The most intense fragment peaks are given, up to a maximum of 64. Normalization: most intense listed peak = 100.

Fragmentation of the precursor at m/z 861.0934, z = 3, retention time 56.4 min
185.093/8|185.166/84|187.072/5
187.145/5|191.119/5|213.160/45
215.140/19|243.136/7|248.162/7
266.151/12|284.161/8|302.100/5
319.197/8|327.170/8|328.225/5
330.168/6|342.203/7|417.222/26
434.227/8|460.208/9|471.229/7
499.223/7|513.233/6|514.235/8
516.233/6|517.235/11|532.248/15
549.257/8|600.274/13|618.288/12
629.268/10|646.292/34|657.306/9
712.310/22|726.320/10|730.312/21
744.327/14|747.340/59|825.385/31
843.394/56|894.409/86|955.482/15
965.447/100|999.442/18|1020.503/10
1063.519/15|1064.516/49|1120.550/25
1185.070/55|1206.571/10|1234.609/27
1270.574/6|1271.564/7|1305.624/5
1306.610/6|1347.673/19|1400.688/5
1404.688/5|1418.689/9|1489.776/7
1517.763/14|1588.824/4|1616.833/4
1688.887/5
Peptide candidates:
1. VIENSEGFRTTPSVVAFTNDNQR, 99%
PTMs: none; Elemental formula: C110H173N33O39; Calculated mass: 2580.2568 Da; Mass error: +0.6 ppm; Backbone bonds with an ion: 13 of 22; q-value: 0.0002; Protein: Heat shock protein 70 (PF3D7_1134000, Q8II24); Position in protein: 65-87; Protein's organism: Plasmodium falciparum
Assignments:
| m/z | ion |
|---|---|
| 965.447 | y8 |
| 894.409 | y7 |
| 185.166 | a2 |
| 747.340 | y6 |
| 1185.070 | y21²⁺ |
| 1064.516 | y9 |
| 213.160 | b2 |
| 646.292 | y5 |
| 1234.609 | b11 |
| 417.222 | y3 |
| 1120.550 | y20²⁺ |
| 712.310 | b7-NH3 |
| 730.312 | y6-NH3 |
| 215.140 | int IE-CO |
| 1347.673 | y12 |
| 532.248 | y4 |
| 1063.519 | y19²⁺ |
| 955.482 | y17²⁺ |
| 1517.763 | b14 |
| 266.151 | int PSV-H2O |
| 629.268 | y5-NH3 |
| 1418.689 | b13 |
| 284.161 | int PSV |
| 185.093 | int PS |
| 514.235 | y4-H2O |
| 342.203 | b3 |
| 243.136 | int IE |
| 1489.776 | a14 |
| 187.072 | int EG |
| 1400.688 | b13-H2O |
| 1616.833 | b15 |

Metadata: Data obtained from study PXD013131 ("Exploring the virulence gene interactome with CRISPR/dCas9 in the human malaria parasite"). This one is from Plasmodium falciparum 3D7. Peptides were produced with trypsin as the protease. Tandem mass spectra were obtained on Q Exactive HF-X by means of HCD fragmentation.